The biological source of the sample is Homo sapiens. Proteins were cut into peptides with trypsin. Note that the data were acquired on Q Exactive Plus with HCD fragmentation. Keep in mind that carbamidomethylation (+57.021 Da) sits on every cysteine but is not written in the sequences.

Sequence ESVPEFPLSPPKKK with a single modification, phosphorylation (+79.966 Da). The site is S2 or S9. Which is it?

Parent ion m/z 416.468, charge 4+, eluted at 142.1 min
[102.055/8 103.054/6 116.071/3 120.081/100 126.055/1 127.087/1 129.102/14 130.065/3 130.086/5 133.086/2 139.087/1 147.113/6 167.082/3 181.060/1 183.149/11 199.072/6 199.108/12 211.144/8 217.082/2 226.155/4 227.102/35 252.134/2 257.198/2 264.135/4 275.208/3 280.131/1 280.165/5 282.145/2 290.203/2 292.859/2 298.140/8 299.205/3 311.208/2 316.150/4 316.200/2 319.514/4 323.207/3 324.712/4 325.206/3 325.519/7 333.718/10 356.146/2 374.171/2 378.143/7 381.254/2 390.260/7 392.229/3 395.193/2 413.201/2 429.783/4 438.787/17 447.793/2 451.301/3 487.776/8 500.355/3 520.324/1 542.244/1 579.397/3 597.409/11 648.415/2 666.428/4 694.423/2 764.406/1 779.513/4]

Site: S9. Peptide: ESVPEFPLS[Phospho]PPKKK. A modification at S9 accounts for b3+ at 316.150, y8+++ at 325.519 and y8++ at 487.776, whereas one at S2 does not.

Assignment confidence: 99%
Peak identities:
ion	m/z
a1+	102.055
immonium F	120.081
y1-H2O+	129.102
y1-NH3+	130.086
y1+	147.113
internal PL-CO	183.149
b2-H2O+	199.072
internal PE-CO	199.108
internal PL	211.144
b2+	217.082
internal PK	226.155
internal PE	227.102
y2-H2O+	257.198
y2+	275.208
b3-H2O+	298.140
y5++	299.205
b3+	316.150
internal PPK	323.207
y8+++	325.519
y6-H3PO4++	333.718
internal PEF	374.171
internal PLS[Phospho]	378.143
y7-H3PO4++	390.260
b4-H2O+	395.193
b4+	413.201
y8-H3PO4++	438.787
internal PPKK	451.301
y8++	487.776
y4+	500.355
b5+	542.244
y5+	597.409
y6-H3PO4+	666.428
y6+	764.406
y7-H3PO4+	779.513